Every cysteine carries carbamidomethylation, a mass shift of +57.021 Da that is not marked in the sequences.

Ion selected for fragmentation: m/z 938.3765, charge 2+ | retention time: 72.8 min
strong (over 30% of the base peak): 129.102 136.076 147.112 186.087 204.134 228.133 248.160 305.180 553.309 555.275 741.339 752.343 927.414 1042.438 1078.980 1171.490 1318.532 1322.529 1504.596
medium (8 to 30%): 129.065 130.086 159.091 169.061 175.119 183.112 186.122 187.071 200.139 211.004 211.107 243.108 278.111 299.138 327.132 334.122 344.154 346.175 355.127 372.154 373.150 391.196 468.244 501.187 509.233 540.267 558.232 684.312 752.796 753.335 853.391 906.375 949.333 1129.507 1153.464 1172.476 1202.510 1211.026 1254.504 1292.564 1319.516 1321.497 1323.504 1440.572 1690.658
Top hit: GQGEWM[Oxidation]EDWGESYTGK, probability 99%
Error: -1.8 ppm; Backbone bonds with an ion: 14 of 15; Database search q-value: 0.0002; Observed mass: 1874.738 Da
Peaks accounted for: {"y1": 147.112, "y2": 204.134, "y3": 305.180, "y4": 468.244, "y5": 555.275, "y6": 684.312, "y7": 741.339, "y8": 927.414, "y9": 1042.438, "y10": 1171.490, "y11": 1318.532, "y12": 1504.596, "y12^2": 752.796, "y14": 1690.658, "b2": 186.087, "b3": 243.108, "b4": 372.154, "b5": 558.232, "b8": 949.333, "b11": 1321.497, "y1-H2O": 129.102, "y1-NH3": 130.086, "y2-H2O": 186.122, "y10-H2O": 1153.464, "b2-NH3": 169.061, "b4-NH3": 355.127, "a4": 344.154, "precursor-CH4SO^2": 906.375, "int. GE": 187.071, "int. WM[Oxidation]": 334.122, "int. GEW": 373.150, "Imm-Y": 136.076, "Imm-W": 159.091}

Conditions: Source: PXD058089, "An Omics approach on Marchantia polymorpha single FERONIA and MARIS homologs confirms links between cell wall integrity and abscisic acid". Source species: Marchantia polymorpha. The sample: run type: fraction series; material: thallus with rhizoids; pooled conditions: Tak-1, Tak-2, Mpfer-1, Mpmri-1; extract: strong cation exchange fractionation; fraction: SCX fraction 5. The digesting enzyme was trypsin. Mass spectrometer Q Exactive Plus, fragmentation HCD.